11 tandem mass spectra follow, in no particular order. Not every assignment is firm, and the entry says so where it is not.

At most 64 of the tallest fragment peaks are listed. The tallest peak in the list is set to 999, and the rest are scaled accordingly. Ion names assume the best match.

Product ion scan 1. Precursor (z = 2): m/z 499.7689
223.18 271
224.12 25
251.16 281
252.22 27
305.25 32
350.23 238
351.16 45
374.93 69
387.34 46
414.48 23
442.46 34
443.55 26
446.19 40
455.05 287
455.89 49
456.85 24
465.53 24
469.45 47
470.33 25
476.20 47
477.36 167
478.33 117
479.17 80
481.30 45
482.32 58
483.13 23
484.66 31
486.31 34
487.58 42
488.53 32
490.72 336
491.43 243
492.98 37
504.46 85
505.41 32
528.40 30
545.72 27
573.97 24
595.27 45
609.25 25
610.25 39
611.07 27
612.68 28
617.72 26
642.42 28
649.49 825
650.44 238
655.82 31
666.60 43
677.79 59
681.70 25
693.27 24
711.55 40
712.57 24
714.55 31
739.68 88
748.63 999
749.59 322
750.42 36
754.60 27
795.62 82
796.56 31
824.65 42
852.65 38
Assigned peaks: 387.34 = y3 | 649.49 = y5 | 748.63 = y6 | 251.16 = b2 | 350.23 = b3 | 223.18 = a2 | 490.72 = p-H2O^2+ | 351.16 = b3 isotope | 650.44 = y5 isotope | 749.59 = y6 isotope
Suggested sequence: SYVFDVIR [near certain, 99%]

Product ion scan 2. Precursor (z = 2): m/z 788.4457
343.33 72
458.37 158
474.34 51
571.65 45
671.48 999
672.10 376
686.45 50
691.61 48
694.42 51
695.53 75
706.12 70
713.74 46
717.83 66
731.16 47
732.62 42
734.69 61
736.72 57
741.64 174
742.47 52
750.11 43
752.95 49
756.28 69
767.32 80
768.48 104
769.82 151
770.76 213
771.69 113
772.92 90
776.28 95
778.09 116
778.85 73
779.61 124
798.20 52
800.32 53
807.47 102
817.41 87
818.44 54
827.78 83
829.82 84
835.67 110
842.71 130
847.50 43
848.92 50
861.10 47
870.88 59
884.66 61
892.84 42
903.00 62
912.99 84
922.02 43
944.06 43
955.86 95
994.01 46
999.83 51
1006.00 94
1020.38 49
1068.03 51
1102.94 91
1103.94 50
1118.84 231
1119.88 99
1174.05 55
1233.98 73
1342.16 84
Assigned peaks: 343.33 = y3 | 458.37 = y4 | 571.65 = y5 | 741.64 = y7 | 842.71 = y8 | 955.86 = y9 | 1102.94 = y10 | 1174.05 = y11 | 1342.16 = y13 | 671.48 = y13^2+ | 474.34 = b5 | 734.69 = b7 | 835.67 = b8 | 892.84 = b9 | 1118.84 = b11 | 1233.98 = b12 | 779.61 = p-H2O^2+ | 742.47 = y7 isotope | 1103.94 = y10 isotope | 1119.88 = b11 isotope
Suggested sequence: YAPAAFLTGLLDPVK [near certain, 99%]

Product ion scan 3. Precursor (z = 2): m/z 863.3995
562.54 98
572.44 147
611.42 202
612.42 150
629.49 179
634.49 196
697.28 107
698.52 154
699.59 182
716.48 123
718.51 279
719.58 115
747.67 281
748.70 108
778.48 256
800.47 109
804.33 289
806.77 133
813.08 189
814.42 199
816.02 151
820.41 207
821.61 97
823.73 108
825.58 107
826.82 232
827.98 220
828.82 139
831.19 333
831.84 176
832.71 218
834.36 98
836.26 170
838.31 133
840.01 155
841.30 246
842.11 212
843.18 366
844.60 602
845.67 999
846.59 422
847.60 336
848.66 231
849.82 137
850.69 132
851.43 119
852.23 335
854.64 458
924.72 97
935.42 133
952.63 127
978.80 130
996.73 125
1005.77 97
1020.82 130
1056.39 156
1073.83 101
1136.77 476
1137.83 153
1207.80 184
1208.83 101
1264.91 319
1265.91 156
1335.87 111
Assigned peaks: 1136.77 = y12 | 1264.91 = y14 | 778.48 = y17^2+ | 854.64 = p-H2O^2+ | 1137.83 = y12 isotope | 1265.91 = y14 isotope
Suggested sequence: LGYGAGAGTETETGAGEGK [near certain, 99%]

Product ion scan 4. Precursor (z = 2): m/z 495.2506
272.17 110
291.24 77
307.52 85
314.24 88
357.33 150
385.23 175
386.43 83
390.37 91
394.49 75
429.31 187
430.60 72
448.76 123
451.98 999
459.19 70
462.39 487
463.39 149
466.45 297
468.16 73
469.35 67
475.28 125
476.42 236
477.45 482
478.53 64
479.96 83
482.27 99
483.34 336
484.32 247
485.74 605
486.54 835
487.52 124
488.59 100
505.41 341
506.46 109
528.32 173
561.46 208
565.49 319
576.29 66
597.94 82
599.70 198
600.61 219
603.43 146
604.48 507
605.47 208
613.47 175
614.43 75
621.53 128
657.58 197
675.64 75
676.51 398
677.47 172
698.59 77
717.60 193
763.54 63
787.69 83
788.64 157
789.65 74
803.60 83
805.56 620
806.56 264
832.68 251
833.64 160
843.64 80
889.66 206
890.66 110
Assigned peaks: 462.39 = y4 | 561.46 = y5 | 676.51 = y6 | 805.56 = y7 | 451.98 = y8^2+ | 314.24 = b3 | 429.31 = b4 | 528.32 = b5 | 843.64 = b8 | 394.49 = y7-H2O^2+ | 486.54 = p-H2O^2+ | 463.39 = y4 isotope | 677.47 = y6 isotope | 806.56 = y7 isotope
Suggested sequence: SPEDVPAFK [near certain, 99%]

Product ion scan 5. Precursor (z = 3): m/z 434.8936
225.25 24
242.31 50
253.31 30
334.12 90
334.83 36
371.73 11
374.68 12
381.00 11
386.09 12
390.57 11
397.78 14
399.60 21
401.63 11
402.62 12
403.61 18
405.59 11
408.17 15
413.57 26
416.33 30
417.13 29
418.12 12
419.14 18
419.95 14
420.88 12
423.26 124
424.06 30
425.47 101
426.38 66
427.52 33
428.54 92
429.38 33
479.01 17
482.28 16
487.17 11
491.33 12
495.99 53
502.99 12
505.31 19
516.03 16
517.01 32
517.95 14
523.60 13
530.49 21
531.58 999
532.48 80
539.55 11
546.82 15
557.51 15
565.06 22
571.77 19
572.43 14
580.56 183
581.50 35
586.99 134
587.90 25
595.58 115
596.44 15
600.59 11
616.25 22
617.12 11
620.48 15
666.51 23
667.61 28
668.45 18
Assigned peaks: 495.99 = y8^2+ | 531.58 = y9^2+ | 595.58 = y10^2+ | 242.31 = b2
Suggested sequence: LQAELQDSKDR [near certain, 99%]

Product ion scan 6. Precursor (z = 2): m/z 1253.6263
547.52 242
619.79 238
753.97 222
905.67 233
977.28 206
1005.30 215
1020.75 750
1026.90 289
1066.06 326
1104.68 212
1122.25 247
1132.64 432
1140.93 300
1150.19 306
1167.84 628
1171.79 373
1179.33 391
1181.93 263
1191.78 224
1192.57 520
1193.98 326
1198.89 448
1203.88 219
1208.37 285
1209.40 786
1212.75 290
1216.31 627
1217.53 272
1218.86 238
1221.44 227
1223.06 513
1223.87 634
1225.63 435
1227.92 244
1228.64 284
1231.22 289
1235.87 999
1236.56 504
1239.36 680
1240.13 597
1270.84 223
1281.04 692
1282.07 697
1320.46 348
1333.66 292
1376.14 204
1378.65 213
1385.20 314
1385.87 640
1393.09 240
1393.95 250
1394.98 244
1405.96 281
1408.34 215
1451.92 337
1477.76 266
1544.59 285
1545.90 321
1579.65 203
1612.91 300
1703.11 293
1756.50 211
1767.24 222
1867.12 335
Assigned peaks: 547.52 = y5 | 905.67 = y8 | 1020.75 = y9 | 1167.84 = y10 | 1281.04 = y11 | 1393.95 = y12 | 1867.12 = y16 | 1282.07 = y11 isotope | 1394.98 = y12 isotope
Suggested sequence: NNGLLQTDQELLFDQETSATIR [very likely, 90%]

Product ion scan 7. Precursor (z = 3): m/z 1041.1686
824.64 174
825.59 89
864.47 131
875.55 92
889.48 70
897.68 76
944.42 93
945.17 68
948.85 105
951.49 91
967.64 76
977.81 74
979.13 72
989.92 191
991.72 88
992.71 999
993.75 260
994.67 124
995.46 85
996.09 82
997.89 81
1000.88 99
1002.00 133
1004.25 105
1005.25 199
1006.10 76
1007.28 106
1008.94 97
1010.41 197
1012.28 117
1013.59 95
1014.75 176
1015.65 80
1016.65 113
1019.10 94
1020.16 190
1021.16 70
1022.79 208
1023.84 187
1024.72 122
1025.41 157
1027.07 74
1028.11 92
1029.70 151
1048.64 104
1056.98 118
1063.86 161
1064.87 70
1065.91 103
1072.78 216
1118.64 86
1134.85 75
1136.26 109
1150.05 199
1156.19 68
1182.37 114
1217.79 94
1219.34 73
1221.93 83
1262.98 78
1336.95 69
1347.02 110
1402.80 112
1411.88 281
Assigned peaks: 824.64 = y8 | 992.71 = y10 | 1063.86 = y11 | 1134.85 = y12 | 1182.37 = y23^2+ | 1217.79 = b11 | 1402.80 = b13 | 1065.91 = b20^2+ | 825.59 = y8 isotope | 993.75 = y10 isotope | 1064.87 = y11 isotope
Suggested sequence: SEEEVKGEESIQGVQTQEAAPAPPEEAPGK [toss-up, 60%]

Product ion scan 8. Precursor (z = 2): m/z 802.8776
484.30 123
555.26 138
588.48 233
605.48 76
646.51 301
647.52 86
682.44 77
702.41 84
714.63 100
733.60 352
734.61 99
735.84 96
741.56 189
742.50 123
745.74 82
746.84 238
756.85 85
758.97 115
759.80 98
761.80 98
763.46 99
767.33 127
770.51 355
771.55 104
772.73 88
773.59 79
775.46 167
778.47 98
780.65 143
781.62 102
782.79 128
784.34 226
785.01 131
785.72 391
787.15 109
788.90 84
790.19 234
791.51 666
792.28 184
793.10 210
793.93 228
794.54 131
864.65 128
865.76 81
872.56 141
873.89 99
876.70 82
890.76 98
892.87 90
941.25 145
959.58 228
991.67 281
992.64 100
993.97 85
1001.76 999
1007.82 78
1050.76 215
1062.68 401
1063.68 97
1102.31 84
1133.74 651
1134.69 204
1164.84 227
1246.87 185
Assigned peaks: 646.51 = y5 | 733.60 = y6 | 864.65 = y7 | 1050.76 = y9 | 682.44 = y13^2+ | 484.30 = b5 | 741.56 = b8 | 872.56 = b9 | 959.58 = b10 | 647.52 = y5 isotope | 734.61 = y6 isotope | 865.76 = y7 isotope
Suggested sequence: (ac)-AQQGGAGEMSPVQFR [near certain, 99%]

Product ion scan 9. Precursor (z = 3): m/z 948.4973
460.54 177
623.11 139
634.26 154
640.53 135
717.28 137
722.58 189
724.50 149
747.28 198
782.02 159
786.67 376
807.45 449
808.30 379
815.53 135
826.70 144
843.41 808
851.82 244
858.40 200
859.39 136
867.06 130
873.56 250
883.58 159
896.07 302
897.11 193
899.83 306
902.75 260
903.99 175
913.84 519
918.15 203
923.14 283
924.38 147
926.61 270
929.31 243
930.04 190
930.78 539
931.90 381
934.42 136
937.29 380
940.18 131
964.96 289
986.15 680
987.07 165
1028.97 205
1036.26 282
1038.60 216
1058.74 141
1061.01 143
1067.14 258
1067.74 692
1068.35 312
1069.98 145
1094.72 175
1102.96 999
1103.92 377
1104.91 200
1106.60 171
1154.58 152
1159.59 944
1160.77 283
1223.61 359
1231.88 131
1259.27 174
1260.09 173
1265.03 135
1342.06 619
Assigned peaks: 722.58 = y6 | 807.45 = y15^2+ | 843.41 = y16^2+ | 899.83 = y17^2+ | 1067.14 = y20^2+ | 1102.96 = y21^2+ | 1223.61 = y23^2+ | 640.53 = b6 | 873.56 = b17^2+ | 1159.59 = b11 or y22^2+
Suggested sequence: DIVAQIAYATIAGDVIMAAAYAHELPR [very likely, 90%]

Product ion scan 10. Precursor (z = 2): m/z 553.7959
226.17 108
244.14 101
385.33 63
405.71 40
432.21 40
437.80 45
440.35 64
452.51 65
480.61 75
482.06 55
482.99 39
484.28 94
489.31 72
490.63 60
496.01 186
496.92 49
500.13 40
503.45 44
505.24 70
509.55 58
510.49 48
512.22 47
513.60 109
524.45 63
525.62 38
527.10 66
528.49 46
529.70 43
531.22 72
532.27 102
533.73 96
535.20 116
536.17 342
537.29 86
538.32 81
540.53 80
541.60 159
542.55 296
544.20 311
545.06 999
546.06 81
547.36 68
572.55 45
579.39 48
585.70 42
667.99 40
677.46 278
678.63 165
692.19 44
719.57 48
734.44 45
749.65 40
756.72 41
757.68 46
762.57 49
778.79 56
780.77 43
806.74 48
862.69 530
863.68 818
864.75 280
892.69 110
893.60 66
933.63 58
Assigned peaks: 480.61 = y4 | 579.39 = y5 | 749.65 = y7 | 806.74 = y8 | 863.68 = y9 | 244.14 = b2 | 528.49 = b6 | 226.17 = b2-H2O | 545.06 = p-H2O^2+ | 864.75 = y9 isotope
Suggested sequence: NEGGAVVGLYK [near certain, 99%]

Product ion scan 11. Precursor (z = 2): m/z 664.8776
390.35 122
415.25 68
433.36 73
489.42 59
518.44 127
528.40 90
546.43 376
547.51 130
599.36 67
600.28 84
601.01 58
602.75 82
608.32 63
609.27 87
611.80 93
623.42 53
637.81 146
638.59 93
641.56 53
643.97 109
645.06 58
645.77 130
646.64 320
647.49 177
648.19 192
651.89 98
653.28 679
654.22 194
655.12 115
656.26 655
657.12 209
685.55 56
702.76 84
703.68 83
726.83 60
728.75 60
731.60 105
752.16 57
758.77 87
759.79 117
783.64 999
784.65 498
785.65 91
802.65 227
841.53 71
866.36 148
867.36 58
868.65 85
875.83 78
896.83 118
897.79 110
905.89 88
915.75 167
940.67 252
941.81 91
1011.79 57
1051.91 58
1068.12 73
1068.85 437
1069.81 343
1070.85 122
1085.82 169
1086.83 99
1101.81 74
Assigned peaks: 783.64 = y7 | 896.83 = y8 | 1011.79 = y9 | 1068.85 = y10 | 433.36 = b4 | 546.43 = b5 | 1085.82 = b10 | 415.25 = b4-H2O | 528.40 = b5-H2O | 518.44 = a5 | 656.26 = p-H2O^2+ | 547.51 = b5 isotope | 784.65 = y7 isotope | 1069.81 = y10 isotope | 1086.83 = b10 isotope
Suggested sequence: LFGDIPDLTIPK [near certain, 99%]

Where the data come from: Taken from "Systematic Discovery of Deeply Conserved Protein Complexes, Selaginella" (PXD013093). Sampled organism(s): Selaginella moellendorffii. Enzyme: trypsin. Mass spectrometer used: Orbitrap Fusion Lumos. Low-resolution MS/MS; allow 0.5 m/z on fragment masses.